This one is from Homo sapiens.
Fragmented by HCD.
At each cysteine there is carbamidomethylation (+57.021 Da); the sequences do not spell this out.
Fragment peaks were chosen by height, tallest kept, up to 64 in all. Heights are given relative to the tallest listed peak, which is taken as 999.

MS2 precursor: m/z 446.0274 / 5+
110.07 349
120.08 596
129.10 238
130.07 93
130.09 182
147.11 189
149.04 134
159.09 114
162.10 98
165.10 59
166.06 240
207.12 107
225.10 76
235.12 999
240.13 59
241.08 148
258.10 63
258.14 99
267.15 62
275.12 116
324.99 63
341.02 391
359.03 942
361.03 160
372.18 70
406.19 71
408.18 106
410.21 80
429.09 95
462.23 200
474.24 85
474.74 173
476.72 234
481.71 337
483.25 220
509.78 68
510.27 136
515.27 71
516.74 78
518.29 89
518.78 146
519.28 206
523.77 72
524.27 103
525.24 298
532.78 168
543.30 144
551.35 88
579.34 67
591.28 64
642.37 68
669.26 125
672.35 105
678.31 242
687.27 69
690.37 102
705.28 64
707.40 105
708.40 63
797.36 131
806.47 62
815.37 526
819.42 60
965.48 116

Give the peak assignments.
- 147.11: y1 +K
- 462.23: y3 +WE
- 591.28: y4 +E
- 678.31: y5 +S
- 815.37: y6 +H
- 408.18: y6++
- 476.72: y7++ +H
- 525.24: y8++ +P
- 579.34: b4
- 707.40: b5 +Q
- 965.48: b7 +EE
- 483.25: b7++
- 532.78: b8++ +V
- 129.10: y1-H2O
- 130.09: y1-NH3
- 258.14: y2-H2O
- 797.36: y6-H2O
- 690.37: b5-NH3
- 819.42: b6-NH3
- 410.21: b6-NH3++
- 474.24: b7-H2O++
- 474.74: b7-NH3++
- 523.77: b8-H2O++
- 524.27: b8-NH3++
- 551.35: a4
- 207.12: PH-CO internal
- 225.10: HS internal
- 235.12: PH internal
- 275.12: HH internal
- 372.18: PHH internal
- 110.07: immonium H
- 120.08: immonium F
- 159.09: immonium W

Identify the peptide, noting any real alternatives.
RKFFQEEVIPHHSEWEK
Assignment confidence: 0.99
Next best: none

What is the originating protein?
Long-chain specific acyl-CoA dehydrogenase, mitochondrial (ACADL, P28330), residues 65 to 81.

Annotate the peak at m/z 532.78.
m/z 532.78 = b8++; the first 8 residues (RKFFQEEV), charge 2+.

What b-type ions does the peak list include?
b4, b5, b7 and b8.

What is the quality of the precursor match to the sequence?
Theory gives m/z 446.0276; the error is then -0.5 ppm.